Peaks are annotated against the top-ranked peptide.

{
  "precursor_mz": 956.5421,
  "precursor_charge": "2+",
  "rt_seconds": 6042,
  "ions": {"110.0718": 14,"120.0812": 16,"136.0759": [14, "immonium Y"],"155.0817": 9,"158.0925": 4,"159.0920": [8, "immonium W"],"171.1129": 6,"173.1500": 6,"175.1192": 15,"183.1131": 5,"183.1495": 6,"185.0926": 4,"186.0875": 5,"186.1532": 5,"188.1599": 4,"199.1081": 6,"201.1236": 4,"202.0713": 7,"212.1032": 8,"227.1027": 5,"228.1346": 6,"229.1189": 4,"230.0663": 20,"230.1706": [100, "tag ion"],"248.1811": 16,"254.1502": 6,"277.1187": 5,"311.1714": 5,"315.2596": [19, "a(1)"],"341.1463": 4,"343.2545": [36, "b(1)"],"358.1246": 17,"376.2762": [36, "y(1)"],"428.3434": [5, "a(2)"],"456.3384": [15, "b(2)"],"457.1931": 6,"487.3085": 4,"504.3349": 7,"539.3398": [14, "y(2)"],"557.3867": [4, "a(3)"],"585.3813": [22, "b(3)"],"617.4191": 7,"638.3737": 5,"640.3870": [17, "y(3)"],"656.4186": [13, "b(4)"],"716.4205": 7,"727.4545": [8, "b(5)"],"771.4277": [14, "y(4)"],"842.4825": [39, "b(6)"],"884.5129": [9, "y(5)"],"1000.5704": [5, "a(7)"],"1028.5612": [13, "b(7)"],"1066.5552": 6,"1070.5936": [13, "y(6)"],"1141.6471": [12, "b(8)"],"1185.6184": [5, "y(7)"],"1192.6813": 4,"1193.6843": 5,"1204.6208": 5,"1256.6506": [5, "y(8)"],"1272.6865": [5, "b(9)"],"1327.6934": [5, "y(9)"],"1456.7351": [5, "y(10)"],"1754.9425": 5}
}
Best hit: [TMT6plex]-LIEAADWLMTYK[TMT6plex]
Confidence: confident, 99%
Modified residues: a TMT 6/10/11-plex tag on the N-terminus and a TMT 6/10/11-plex tag on K12 | Elemental formula: C84[13C]8H144N16[15N]2O23S | Precursor mass error: +6.0 ppm | Matched intensity: 62% | Cleavages seen: 11 of 11 | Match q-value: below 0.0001

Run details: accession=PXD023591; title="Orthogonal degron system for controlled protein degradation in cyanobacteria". organism=Synechococcus elongatus PCC 7942 = FACHB-805. Sample conditions: strain: PCC 7942; method: TMT labelling, nanoLC-MS/MS Q Exactive HF-X, HCD DDA; mixed conditions: uninduced, 2 h induced, 4 h induced degron system (3 replicates each). Protein cleavage by trypsin.